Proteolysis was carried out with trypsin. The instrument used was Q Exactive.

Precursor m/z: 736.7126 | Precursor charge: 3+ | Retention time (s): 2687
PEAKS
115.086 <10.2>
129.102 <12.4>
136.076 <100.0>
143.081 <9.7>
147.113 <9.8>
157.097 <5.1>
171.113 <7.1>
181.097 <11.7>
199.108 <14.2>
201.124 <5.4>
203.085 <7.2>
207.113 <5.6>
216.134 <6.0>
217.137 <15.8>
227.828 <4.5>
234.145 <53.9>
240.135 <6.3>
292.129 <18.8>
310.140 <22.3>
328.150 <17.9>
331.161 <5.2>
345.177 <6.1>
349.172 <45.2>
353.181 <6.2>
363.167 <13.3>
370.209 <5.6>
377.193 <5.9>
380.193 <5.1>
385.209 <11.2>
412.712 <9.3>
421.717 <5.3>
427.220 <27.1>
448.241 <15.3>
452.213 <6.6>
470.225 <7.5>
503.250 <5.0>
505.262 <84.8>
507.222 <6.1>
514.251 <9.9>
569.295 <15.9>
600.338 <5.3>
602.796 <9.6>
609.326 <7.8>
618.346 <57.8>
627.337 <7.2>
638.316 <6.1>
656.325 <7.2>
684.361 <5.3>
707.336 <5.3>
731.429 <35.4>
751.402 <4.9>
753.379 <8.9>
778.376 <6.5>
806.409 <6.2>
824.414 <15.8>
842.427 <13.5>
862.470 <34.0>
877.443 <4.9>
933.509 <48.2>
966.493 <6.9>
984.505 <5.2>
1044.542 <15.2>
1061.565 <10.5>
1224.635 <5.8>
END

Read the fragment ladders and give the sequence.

The precursor at m/z 736.7126, charge 3+, has a neutral mass of 2207.116 Da.

Reading the y ions from the C-terminus, with water plus a proton (19.018) as the start:
y1 147.113: +128.095 = K
y2 234.145: +87.032 = S
y3 349.172: +115.027 = D
y4 448.241: +99.069 = V
y5 505.262: +57.021 = G
y6 618.346: +113.084 = L/I
y7 731.429: +113.083 = L/I
y8 862.470: +131.041 = M
y9 933.509: +71.039 = A
y10 1061.565: +128.056 = Q
y11 1224.635: +163.070 = Y
Gap from the last y ion to MH+: 983.49 = an unassigned stretch

The b-ion series, read from the N-terminus, with a start of 1.007 (one proton):
b2 143.081: +142.074 = a gap consistent with A + A
b3 240.135: +97.054 = P
b5 470.225: +230.090 = a gap that fits E + T, or M + V (order open)
b6 569.295: +99.070 = V
b7 656.325: +87.030 = S
b 984.505: +328.180 = an unassigned stretch

What the steps support is (142.074 Da)P(230.090 Da)VS(328.180 Da)YQAMLLGVDSK; they leave the rest open. Leu and Ile weigh the same, so both are written L.

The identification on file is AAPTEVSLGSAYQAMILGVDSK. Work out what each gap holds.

AA weighs 142.074, for the gap of 142.074.
TE weighs 230.090, for the gap of 230.090.
LGSA weighs 328.175, for the gap of 328.180.
The peptide's calculated mass is 2207.114 Da.

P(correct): 99%
Fragment ions: a2 (115.086) | y1-H2O (129.102) | immonium Y (136.076) | b2 (143.081) | y1 (147.113) | internal-GV (157.097) | internal-LG (171.113) | internal-PT-H2O (181.097) | internal-PT (199.108) | internal-SL (201.124) | internal-AM (203.085) | y2-H2O (216.134) | y2 (234.145) | b3 (240.135) | internal-YQ (292.129) | internal-PTE-H2O (310.140) | internal-PTE (328.150) | y3-H2O (331.161) | internal-SLGS (345.177) | y3 (349.172) | internal-AYQ (363.167) | internal-LGVD (385.209) | internal-PTEV (427.220) | y4 (448.241) | b5-H2O (452.213) | b5 (470.225) | y5 (505.262) | internal-PTEVS (514.251) | b6 (569.295) | y6-H2O (600.338) | y6 (618.346) | internal-PTEVSL (627.337) | b7-H2O (638.316) | b7 (656.325) | y7 (731.429) | b8-H2O (751.402) | y8 (862.470) | y9 (933.509) | b11-H2O (966.493) | b11 (984.505) | y10-NH3 (1044.542) | y10 (1061.565) | y11 (1224.635)